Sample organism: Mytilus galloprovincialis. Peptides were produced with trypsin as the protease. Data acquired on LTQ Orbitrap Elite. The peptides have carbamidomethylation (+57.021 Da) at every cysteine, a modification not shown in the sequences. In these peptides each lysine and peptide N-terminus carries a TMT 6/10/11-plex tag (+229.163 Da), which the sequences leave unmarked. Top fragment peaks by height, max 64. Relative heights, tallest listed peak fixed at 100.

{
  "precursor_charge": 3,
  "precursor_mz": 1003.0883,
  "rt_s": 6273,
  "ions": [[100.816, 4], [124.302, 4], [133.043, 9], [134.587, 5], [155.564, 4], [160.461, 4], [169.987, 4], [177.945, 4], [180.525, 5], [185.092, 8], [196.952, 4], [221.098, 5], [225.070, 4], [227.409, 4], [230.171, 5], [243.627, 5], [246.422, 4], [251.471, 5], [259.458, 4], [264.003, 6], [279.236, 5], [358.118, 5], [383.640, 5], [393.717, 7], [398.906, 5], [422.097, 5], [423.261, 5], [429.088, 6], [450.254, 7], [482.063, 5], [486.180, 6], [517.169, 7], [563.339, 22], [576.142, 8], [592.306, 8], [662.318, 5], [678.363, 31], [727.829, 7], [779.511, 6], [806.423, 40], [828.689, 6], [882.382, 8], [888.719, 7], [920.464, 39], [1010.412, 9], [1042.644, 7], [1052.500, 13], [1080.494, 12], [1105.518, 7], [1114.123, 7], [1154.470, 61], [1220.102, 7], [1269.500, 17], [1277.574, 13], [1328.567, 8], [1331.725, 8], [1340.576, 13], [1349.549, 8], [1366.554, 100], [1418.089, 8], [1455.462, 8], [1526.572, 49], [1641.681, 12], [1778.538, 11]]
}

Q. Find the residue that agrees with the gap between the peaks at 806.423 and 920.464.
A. The step is 114.041; asparagine (N) has residue mass 114.043 and matches it.

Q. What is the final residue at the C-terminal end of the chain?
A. That is arginine (R).

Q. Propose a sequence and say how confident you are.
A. GYLDQNCQCICPDGSEECTSGATR
Conf.: 99%

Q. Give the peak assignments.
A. 133.043 is imm. C(cam), 230.171 is whole tag, 450.254 is b2, 486.180 is internal-PDGSE, 563.339 is b3, 592.306 is y6, 678.363 is b4, 806.423 is b5, 920.464 is b6, 1010.412 is y9, 1052.500 is a7, 1080.494 is b7, 1154.470 is y11, 1269.500 is y12, 1366.554 is y13, 1526.572 is y14, 1641.681 is b11

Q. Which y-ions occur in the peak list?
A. y6, y9, y11, y12, y13 and y14.

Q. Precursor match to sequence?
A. Against the calculated m/z of 1003.0878, the error is +0.5 ppm.